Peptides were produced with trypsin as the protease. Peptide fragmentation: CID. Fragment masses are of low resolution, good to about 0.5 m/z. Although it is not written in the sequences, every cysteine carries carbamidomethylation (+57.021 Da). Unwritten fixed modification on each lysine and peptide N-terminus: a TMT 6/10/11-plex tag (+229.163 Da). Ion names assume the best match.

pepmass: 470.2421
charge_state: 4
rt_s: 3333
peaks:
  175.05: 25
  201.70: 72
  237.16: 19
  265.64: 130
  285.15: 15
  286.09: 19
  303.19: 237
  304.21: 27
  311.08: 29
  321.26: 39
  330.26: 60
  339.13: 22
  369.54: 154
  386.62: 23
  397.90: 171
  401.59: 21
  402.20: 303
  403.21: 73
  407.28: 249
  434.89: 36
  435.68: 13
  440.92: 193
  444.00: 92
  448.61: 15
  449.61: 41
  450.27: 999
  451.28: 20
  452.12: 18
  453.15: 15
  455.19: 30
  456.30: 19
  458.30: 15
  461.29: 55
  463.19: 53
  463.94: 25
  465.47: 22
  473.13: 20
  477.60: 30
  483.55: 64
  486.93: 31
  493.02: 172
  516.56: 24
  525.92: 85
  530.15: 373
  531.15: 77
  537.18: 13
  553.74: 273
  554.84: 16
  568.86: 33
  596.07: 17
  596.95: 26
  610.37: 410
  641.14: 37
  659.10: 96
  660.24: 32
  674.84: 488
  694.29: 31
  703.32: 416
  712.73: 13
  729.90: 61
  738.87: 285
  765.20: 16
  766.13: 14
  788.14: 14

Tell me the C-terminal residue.
Arginine, R.

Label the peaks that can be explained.
y1 +R 175.05
y2 +Q 303.19
y3 +V 402.20
y4 +A 473.13
y5 +G 530.15
y5^2 265.64
y6 +E 659.10
y7^2 +I 386.62
y8^2 +D 444.00
b7^2 553.74
b7^3 369.54
b8^2 +I 610.37
b8^3 407.28
b9^2 +E 674.84
b9^3 450.27
b10^2 +G 703.32
b11^2 +A 738.87
b11^3 493.02
b12^3 +V 525.92
y4-H2O 455.19
y5 13C 531.15
y6 13C 660.24

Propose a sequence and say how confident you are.
SHDVHWDIEGAVQR (99%)

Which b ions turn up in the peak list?
b7, b8, b9, b10, b11 and b12.